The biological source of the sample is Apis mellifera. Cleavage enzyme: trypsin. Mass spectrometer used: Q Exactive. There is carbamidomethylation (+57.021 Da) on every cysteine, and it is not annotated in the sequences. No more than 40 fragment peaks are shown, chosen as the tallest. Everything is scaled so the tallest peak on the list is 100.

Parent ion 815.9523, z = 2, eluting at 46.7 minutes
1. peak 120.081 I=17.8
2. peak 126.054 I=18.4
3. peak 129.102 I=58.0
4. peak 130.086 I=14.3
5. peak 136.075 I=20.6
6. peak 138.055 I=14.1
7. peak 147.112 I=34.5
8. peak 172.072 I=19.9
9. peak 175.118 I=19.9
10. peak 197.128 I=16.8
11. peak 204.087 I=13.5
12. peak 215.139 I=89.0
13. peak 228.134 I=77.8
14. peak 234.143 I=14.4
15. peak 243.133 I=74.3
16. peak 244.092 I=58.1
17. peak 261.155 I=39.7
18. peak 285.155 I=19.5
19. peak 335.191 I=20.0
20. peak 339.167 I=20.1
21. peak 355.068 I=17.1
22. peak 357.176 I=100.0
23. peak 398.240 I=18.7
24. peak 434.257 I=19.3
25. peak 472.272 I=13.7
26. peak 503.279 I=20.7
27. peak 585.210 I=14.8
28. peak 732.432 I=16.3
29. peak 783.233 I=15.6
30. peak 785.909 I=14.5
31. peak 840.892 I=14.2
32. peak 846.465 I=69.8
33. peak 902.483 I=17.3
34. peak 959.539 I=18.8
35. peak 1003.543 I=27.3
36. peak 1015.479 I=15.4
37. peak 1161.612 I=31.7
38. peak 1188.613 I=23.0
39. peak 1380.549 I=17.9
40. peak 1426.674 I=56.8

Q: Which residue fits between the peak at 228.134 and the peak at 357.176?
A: Observed 129.042, residue mass 129.043, matched to glutamate (E).

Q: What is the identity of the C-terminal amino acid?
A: Lysine, symbol K.

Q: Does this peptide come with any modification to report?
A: No, none to report.

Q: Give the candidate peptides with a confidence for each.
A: INELTTINANIVTSK (very high)

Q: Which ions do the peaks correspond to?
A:
| m/z | ion |
|---|---|
| 129.102 | y1-H2O |
| 130.086 | y1-NH3 |
| 147.112 | y1 |
| 228.134 | b2 |
| 234.143 | y2 |
| 335.191 | y3 |
| 339.167 | b3-H2O |
| 357.176 | b3 |
| 398.240 | internal ANIV |
| 434.257 | y4 |
| 732.432 | y7 |
| 846.465 | y8 |
| 959.539 | y9 |

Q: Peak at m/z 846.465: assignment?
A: m/z 846.465 is labelled y8, which refers to the last 8 residues (NANIVTSK), charge 1+.

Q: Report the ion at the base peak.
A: m/z 357.176 is due to b3, that is, the first 3 residues (INE), charge 1+.

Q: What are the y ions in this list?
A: y1, y2, y3, y4, y7, y8 and y9.